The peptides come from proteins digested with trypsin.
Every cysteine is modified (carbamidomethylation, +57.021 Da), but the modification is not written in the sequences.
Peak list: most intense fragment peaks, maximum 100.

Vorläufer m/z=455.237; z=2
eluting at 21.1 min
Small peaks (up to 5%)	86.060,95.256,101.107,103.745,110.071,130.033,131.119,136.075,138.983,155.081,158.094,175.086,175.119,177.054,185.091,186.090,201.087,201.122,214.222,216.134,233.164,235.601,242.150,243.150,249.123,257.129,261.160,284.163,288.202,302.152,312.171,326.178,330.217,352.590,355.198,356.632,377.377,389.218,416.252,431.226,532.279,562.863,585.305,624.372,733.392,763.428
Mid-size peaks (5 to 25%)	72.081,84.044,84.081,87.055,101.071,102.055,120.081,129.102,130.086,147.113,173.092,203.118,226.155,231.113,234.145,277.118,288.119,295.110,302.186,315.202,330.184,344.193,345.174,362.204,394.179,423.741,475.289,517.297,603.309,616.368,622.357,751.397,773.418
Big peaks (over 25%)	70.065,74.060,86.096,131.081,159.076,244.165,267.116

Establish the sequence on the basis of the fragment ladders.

Precursor record: m/z 455.237 | charge 2+ | neutral mass 908.459 Da.

The y-ion series, read from the C-terminus, with a start of 19.018 (water plus a proton):
y1 147.113: +128.095 = K
y2 234.145: +87.032 = S
y3 362.204: +128.059 = Q
y4 475.289: +113.085 = L/I
y5 622.357: +147.068 = F
y6 751.397: +129.040 = E
From the last y ion to the intact peptide (MH+): 158.07 = possibly A + S, or G + T (order not shown)

We read the b series from the N-terminus, starting from a proton (1.007):
b2 159.076: +158.069 = possibly A + S, or G + T (order not shown)
b3 288.119: +129.043 = E

The steps fix [gap 158.069]EFLQSK, where a mass stands for residues that they leave open. L stands for leucine or isoleucine, which have the same mass.

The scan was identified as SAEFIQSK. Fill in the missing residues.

158.069 Da is SA, whose residues add up to 158.069.
The whole peptide comes to 908.460 Da, against 908.459 measured.

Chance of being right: 99%
Peak assignments: 147.113 (y1), 234.145 (y2), 362.204 (y3), 475.289 (y4), 622.357 (y5), 751.397 (y6), 159.076 (b2), 288.119 (b3), 129.102 (y1-H2O), 130.086 (y1-NH3), 216.134 (y2-H2O), 344.193 (y3-H2O), 345.174 (y3-NH3), 733.392 (y6-H2O), 131.081 (a2), 389.218 (FIQ internal), 84.044 (immonium E-H2O), 84.081 (immonium K-NH3), 86.096 (immonium L/I), 101.071 (immonium Q), 101.107 (immonium K), 102.055 (immonium E), 120.081 (immonium F)